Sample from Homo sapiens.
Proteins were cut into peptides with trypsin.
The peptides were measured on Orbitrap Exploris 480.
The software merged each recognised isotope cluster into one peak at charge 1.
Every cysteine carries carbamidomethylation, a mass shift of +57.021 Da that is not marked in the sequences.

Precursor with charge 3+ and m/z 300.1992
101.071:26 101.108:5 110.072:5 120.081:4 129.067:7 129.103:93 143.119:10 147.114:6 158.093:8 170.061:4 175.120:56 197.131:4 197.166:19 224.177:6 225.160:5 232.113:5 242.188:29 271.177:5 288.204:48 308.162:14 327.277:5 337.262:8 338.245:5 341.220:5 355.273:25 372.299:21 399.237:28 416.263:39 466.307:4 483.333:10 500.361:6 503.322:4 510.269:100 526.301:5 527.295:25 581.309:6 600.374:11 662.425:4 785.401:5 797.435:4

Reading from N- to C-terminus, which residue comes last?
R, arginine.

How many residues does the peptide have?
The peptide is 7 residues long.

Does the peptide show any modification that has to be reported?
The answer is no.

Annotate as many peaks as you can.
175.12  y1 +R
288.20  y2 +L
416.26  y3 +Q
242.19  b2 +KL
355.27  b3 +I
483.33  b4 +Q
158.09  y1-NH3
271.18  y2-NH3
399.24  y3-NH3
527.30  y4-NH3
224.18  b2-H2O
225.16  b2-NH3
337.26  b3-H2O
338.25  b3-NH3
466.31  b4-NH3
101.11  a1
327.28  a3
101.07  Q immonium

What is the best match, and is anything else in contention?
- KLIQQLR	0.95